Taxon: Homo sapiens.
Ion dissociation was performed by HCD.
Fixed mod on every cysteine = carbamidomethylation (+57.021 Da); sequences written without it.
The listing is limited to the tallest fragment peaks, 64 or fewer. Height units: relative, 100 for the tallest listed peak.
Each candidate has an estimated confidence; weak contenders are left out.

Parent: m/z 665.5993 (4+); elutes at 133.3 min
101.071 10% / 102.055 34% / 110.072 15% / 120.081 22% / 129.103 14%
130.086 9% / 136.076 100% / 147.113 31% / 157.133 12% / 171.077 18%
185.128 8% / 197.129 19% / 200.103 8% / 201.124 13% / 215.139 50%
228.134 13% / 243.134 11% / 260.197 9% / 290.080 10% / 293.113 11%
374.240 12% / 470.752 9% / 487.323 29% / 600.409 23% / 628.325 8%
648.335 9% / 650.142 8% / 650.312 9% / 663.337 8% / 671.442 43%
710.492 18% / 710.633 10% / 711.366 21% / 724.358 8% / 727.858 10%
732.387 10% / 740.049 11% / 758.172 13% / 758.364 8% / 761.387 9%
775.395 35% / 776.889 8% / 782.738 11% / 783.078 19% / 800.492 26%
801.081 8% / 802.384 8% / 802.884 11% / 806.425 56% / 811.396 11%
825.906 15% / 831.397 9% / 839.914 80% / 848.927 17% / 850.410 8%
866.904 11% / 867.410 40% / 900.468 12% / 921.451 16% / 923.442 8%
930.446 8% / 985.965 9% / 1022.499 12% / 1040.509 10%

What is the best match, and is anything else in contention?
ELAQTRAEGQRQAQEYEALLNIK (confidence 0.99)

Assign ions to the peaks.
* 147.113 = y1
* 260.197 = y2
* 374.240 = y3
* 487.323 = y4
* 600.409 = y5
* 671.442 = y6
* 800.492 = y7
* 740.049 = y19^3+
* 782.738 = y20^3+
* 806.425 = y21^3+
* 243.134 = b2
* 848.927 = b15^2+
* 930.446 = b16^2+
* 129.103 = y1-H2O
* 130.086 = y1-NH3
* 711.366 = b13-H2O^2+
* 775.395 = b14-H2O^2+
* 839.914 = b15-H2O^2+
* 921.451 = b16-H2O^2+
* 985.965 = b17-H2O^2+
* 102.055 = a1
* 215.139 = a2
* 157.133 = LA-CO internal
* 185.128 = LA internal
* 200.103 = AQ internal
* 228.134 = LN internal
* 293.113 = EY internal
* 101.071 = imm(Q)
* 136.076 = imm(Y)
* 783.078 = y20^3+ isotope